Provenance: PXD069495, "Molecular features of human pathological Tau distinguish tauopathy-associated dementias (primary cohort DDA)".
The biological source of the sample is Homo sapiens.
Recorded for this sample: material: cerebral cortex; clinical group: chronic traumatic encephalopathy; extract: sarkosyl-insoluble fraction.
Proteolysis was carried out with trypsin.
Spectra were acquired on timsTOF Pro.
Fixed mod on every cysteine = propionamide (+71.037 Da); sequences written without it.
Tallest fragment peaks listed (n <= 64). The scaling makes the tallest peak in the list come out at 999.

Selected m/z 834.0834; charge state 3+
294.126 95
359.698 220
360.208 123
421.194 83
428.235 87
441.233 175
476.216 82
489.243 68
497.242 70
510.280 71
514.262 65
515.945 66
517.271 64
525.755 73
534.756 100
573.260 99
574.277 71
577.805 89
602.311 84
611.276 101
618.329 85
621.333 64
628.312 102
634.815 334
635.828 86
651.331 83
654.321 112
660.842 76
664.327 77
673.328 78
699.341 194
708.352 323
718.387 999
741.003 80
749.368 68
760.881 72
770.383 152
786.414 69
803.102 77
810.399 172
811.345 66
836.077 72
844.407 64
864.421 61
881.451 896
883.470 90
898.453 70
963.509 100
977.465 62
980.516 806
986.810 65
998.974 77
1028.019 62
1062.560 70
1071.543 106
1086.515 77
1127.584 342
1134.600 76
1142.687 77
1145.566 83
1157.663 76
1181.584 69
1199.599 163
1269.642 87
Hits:
1) AGNLASGGAAGATSLCFVYPLDFAR - 0.99
Modified residues: only the fixed ones | Chemical formula: C111H170N30O34S | Precursor error: +2.7 ppm | Explained intensity: 58% | Cleavages seen: 13 of 24 | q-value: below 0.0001 | Neutral mass: 2499.228 Da | Termini: one end was not made by the enzyme | Order taken from the database: G2-S6, G11-A12, T13-S14, L21-R25
Peak assignments: 359.698 y(6)++, 421.194 CFV internal, 441.233 y(7)++, 476.216 TSLC internal, 497.242 b(6)-NH3, 514.262 b(6), 611.276 b(8)-NH3, 621.333 y(5), 628.312 b(8), 651.331 y(10)++, 699.341 b(9), 718.387 y(6), 770.383 b(10), 810.399 y(24)+++, 864.421 y(7)-NH3, 881.451 y(7), 898.453 b(12), 963.509 y(8)-NH3, 980.516 y(8), 1086.515 b(14), 1127.584 y(9), 1181.584 b(15)-H2O, 1199.599 b(15)